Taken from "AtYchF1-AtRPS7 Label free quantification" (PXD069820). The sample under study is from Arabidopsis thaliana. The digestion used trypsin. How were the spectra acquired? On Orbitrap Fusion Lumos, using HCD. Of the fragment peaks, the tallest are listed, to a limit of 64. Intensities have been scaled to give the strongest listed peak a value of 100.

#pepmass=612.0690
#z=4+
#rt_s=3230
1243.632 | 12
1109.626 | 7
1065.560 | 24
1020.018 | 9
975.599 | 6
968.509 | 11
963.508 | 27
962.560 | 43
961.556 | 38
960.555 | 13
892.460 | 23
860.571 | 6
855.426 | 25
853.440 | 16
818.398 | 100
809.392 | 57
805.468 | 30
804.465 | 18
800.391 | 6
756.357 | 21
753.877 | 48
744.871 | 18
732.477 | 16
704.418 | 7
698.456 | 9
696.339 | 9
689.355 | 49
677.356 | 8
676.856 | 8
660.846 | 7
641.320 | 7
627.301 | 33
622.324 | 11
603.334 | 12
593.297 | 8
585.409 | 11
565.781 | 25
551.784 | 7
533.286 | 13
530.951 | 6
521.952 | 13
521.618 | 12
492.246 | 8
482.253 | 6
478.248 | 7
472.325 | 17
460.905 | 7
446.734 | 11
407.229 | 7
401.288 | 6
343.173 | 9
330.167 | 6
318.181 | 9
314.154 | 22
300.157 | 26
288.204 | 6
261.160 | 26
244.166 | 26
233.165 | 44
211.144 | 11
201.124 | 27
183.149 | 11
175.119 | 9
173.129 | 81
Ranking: {"ARDFHIGWFIHPLVYGEYPK": "near certain"}
Modifications: none; Formula: C120H165N29O27; Mass error: +1.6 ppm; Bonds covered: 13 of 19; Precursor neutral mass: 2444.247 Da; Stretches of unproven order: A1-D3, F4-H5, G7-W8, G16-E17, P19-K20
Fragment annotation: b5 627.301, y2 244.166, y7 855.426, b9++ 565.781, y9 1065.560, b5++ 314.154, y6 756.357, y14++ 853.440, y9++ 533.286, b10 1243.632, b10++ 622.324, y8 968.509, b17++ 1020.018, b3 343.173, b8++ 492.246, y5 593.297, b11+++ 460.905, y3 407.229, b13+++ 530.951
Looks chimeric with: SLEEGDDDDKFLALLR, charge 3, m/z 612.64; its peaks: y1 175.119, b2 201.124, y2 288.204, b3 330.167, y3 401.288, y4 472.325, y5 585.409, y6 732.477, y7 860.571, y8 975.599